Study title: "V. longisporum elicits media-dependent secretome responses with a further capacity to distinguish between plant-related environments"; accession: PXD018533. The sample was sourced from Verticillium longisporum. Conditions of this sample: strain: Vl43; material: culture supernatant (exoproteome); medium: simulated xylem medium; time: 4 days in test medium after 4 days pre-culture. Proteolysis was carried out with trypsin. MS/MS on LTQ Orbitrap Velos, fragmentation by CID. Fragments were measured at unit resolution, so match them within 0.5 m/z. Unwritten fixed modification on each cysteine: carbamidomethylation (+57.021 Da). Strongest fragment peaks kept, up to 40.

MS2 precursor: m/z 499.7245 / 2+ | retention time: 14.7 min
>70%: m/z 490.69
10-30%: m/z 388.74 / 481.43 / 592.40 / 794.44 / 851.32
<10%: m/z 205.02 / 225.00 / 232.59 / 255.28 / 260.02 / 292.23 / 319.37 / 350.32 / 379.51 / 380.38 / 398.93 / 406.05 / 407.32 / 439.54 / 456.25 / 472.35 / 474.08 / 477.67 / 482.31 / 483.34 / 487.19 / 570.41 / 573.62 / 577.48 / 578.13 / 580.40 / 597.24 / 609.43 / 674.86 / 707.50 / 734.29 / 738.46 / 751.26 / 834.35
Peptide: FGSDSDAATK
Assignment confidence: very high
Elemental formula: C41H63N11O18
Theoretical neutral mass: 997.4353 Da
Precursor neutral mass: 997.434 Da
Order not shown by the fragments: S5-D6, T9-K10
Ions assigned:
* 319.37 = y(3)
* 592.40 = y(6)
* 707.50 = y(7)
* 794.44 = y(8)
* 851.32 = y(9)
* 292.23 = b(3)
* 407.32 = b(4)
* 609.43 = b(6)
* 751.26 = b(8)
* 388.74 = y(8)-H2O²⁺
* 490.69 = precursor-H2O²⁺